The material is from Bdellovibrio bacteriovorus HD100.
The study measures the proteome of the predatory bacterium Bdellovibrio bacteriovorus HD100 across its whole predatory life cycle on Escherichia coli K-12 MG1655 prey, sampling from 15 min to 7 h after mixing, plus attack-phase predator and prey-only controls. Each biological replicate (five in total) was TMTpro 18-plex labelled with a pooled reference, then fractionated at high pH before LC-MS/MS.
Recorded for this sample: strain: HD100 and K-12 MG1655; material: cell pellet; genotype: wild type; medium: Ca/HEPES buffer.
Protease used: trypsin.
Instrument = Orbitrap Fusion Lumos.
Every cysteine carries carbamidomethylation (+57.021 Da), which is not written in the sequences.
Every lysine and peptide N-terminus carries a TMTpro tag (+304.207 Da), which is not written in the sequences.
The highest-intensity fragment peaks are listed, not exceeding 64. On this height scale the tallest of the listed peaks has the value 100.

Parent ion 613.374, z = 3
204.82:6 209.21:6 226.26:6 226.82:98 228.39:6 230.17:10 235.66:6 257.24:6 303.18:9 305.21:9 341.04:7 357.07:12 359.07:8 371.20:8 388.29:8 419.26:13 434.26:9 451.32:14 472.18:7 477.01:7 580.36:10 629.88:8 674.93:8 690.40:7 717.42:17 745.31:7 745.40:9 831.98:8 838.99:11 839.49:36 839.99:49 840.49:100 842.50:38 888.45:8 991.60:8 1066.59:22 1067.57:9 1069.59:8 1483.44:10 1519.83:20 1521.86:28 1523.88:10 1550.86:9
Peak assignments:
* 305.21 = intact tag
* 419.26 = b1
* 451.32 = y1
* 580.36 = y2
* 629.88 = b7(2+)
* 717.42 = y3
Top candidate: NAGAAKHEK - good, 90%
Mods: only the fixed ones
Molecular formula: C62[13C]21H139N17[15N]6O22
Bonds covered: 4 of 8
Source protein: Small ribosomal subunit protein uS8 (rpsH, Q6MJ26)
Location: 13-21
Species: Bdellovibrio bacteriovorus
Precursor neutral mass: 1837.100 Da